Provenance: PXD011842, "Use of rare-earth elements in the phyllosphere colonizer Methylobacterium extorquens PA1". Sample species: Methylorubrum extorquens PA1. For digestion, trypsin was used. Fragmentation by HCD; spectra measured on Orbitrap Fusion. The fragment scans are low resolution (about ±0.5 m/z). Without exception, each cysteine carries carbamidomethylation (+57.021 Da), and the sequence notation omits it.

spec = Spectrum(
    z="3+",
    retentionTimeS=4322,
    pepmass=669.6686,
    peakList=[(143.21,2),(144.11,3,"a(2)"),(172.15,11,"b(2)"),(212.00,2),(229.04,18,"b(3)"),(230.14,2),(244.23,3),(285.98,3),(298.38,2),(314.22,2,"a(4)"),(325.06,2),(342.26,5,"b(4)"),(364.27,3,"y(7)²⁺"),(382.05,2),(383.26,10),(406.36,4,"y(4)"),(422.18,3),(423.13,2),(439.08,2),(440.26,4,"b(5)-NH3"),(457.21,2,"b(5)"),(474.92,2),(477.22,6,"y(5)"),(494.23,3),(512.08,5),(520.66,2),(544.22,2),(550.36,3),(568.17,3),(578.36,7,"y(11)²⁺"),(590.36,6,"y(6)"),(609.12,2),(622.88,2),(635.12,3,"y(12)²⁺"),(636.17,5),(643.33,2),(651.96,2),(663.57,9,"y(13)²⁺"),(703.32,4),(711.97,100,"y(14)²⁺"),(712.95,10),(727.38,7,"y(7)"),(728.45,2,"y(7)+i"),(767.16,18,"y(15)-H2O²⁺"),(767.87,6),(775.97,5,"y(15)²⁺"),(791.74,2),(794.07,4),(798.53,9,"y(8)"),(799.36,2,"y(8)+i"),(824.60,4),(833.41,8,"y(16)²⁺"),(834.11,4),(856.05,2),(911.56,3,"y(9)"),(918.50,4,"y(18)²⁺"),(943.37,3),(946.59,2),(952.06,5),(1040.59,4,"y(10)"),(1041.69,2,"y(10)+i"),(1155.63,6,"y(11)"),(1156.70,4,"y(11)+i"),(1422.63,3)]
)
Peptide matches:
#1 NGGLDQPGLDEIAHLASSGR	99%
Chemical formula: C83H135N27O31 | Mass error: +1.1 ppm | Order taken from the database: N1-G2, S17-R20